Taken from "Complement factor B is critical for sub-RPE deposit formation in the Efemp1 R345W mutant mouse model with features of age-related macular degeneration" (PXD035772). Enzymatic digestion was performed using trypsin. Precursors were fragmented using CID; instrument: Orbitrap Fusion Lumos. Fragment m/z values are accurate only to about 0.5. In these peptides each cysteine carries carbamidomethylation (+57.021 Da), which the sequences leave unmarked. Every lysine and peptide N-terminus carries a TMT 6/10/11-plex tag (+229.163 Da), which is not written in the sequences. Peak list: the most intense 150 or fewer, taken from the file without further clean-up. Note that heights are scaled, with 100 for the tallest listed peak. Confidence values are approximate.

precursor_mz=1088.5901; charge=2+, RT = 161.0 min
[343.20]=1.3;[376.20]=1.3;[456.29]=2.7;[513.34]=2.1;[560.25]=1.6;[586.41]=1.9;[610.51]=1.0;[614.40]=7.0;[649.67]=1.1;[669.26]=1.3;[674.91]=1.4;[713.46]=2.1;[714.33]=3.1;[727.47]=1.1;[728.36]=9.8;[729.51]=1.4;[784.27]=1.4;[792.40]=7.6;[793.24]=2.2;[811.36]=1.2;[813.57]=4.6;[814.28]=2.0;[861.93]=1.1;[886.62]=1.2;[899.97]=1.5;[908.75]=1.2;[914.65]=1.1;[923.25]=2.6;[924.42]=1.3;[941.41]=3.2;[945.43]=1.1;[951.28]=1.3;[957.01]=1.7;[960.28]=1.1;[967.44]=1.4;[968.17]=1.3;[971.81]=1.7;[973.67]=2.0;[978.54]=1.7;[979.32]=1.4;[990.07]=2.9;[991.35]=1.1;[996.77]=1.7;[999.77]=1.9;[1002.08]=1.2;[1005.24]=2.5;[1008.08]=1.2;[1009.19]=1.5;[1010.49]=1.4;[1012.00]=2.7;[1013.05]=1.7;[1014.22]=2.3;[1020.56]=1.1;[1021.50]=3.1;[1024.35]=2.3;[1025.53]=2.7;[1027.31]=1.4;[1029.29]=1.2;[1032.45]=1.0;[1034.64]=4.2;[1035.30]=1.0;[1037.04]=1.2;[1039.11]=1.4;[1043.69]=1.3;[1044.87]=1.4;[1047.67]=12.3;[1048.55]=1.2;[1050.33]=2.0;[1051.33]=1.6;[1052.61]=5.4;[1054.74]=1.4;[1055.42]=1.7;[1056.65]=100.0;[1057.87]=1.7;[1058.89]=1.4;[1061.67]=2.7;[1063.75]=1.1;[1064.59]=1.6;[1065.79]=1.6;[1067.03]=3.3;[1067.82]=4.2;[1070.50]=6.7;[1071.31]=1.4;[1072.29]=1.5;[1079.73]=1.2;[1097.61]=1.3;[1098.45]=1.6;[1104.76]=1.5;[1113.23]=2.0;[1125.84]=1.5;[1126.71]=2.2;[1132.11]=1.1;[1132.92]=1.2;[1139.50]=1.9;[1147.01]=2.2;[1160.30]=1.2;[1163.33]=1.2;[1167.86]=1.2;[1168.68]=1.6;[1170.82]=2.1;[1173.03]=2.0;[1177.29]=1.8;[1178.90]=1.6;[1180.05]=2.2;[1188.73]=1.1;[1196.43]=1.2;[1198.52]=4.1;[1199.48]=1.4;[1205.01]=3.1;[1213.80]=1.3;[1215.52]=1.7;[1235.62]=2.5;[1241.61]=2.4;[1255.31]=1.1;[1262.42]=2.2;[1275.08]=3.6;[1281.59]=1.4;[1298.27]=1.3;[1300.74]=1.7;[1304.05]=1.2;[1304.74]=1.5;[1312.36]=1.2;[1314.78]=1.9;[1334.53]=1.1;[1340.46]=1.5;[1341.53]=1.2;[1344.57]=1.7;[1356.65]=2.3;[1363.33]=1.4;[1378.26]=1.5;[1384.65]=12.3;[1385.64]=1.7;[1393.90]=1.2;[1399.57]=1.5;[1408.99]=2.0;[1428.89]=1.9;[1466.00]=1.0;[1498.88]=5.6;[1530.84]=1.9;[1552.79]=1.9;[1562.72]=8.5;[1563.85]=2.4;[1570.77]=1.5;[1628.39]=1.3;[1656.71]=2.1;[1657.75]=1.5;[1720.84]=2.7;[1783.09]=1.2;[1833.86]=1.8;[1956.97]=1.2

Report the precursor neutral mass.
Computed: 2175.166 Da. Method: (m/z − 1.00728) × 2.

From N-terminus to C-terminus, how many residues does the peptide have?
It has 15 residues.

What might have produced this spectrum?
LLGTPTEEQWPAM(ox)TK - 99%

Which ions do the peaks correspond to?
* 456.29 = b2
* 513.34 = b3
* 614.40 = b4
* 792.40 = y5
* 793.24 = y5 iso1
* 941.41 = b7
* 1052.61 = b8-H2O
* 1070.50 = b8
* 1071.31 = b8 iso1
* 1198.52 = b9
* 1199.48 = b9 iso1
* 1235.62 = y8
* 1356.65 = a10
* 1384.65 = b10
* 1385.64 = b10 iso1
* 1562.72 = y11
* 1563.85 = y11 iso1
* 1720.84 = y13

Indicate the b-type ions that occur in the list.
b2, b3, b4, b7, b8, b9 and b10.

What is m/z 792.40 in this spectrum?
The m/z 792.40 peak is y5, meaning the last 5 residues (PAMTK), charge 1+.